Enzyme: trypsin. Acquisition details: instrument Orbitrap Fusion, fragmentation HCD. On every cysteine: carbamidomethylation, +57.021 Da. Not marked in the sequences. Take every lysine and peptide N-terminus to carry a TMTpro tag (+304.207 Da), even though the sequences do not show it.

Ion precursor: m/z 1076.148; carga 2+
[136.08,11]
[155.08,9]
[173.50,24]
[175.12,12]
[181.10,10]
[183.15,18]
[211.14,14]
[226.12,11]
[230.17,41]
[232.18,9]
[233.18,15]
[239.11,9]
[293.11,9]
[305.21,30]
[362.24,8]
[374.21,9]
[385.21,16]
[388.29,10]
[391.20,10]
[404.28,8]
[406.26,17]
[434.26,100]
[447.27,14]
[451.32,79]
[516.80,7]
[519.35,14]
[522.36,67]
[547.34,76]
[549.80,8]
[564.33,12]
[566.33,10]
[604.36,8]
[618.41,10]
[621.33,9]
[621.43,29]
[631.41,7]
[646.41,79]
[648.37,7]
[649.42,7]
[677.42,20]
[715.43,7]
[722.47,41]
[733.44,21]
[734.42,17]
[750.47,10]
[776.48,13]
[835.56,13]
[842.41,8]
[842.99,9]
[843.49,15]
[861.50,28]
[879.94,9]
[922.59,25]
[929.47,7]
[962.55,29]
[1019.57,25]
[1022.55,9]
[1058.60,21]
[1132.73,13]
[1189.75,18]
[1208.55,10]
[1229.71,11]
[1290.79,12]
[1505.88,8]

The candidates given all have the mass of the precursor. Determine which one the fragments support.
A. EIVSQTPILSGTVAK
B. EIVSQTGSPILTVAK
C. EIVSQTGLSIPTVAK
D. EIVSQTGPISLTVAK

Select D (EIVSQTGPISLTVAK). Matches (b and y ions) = 13 for A, 16 for B, 15 for C and 18 for D.

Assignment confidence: confident, 99%
Marked peaks: internal GP 155.08 | internal PI-CO 183.15 | internal PI 211.14 | intact tag 305.21 | a1 406.26 | b1 434.26 | y1 451.32 | a2 519.35 | y2 522.36 | b2 547.34 | a3 618.41 | y3 621.43 | b3 646.41 | b4-H2O 715.43 | y4 722.47 | b4 733.44 | y5 835.56 | b5-H2O 843.49 | b5 861.50 | y6 922.59 | b6 962.55 | b7 1019.57 | y8 1132.73 | y9 1189.75 | b9 1229.71 | y10 1290.79 | y12 1505.88